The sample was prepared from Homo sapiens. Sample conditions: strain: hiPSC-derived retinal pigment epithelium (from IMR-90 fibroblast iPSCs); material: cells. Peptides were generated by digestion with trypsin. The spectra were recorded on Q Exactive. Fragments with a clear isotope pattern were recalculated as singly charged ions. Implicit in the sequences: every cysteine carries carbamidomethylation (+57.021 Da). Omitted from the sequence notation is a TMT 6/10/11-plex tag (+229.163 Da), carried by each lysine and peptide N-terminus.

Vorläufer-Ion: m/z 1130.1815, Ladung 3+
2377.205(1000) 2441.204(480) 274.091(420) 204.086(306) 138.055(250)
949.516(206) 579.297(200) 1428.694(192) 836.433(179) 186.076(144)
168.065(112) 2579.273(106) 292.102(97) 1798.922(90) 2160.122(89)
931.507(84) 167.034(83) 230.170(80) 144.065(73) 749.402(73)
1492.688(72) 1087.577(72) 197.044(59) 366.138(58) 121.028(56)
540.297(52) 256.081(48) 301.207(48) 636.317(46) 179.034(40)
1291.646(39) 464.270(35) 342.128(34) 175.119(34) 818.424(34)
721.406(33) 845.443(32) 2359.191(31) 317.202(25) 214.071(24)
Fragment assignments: {"y1": 175.119, "y13": 1492.688, "b1": 301.207, "b2": 464.270, "b3": 579.297, "b4": 636.317, "b5": 749.402, "b6": 836.433, "b7": 949.516, "y8-CH4SO": 845.443, "y10-CH4SO": 1087.577, "y13-CH4SO": 1428.694, "y17-CH4SO": 1798.922, "b6-H2O": 818.424, "b7-H2O": 931.507, "a5": 721.406, "ox HexNAc fragment": 138.055, "ox HexNAc fragment": 144.065, "ox HexNAc-2H2O": 168.065, "ox HexNAc-H2O": 186.076, "ox HexNAc": 204.086, "ox NeuAc-H2O": 274.091, "ox NeuAc": 292.102, "ox HexHexNAc": 366.138, "Y0": 2441.204, "internal PED": 342.128, "tag ion": 230.170}
Peptide: AYDGLSLPEDIETVTASQM[Oxidation]R with O-linked sugar of composition HexNAc1Hex1NeuAc2 (+947.323 Da) (unlocalised) (0.90)
Neutral mass: 3387.523 Da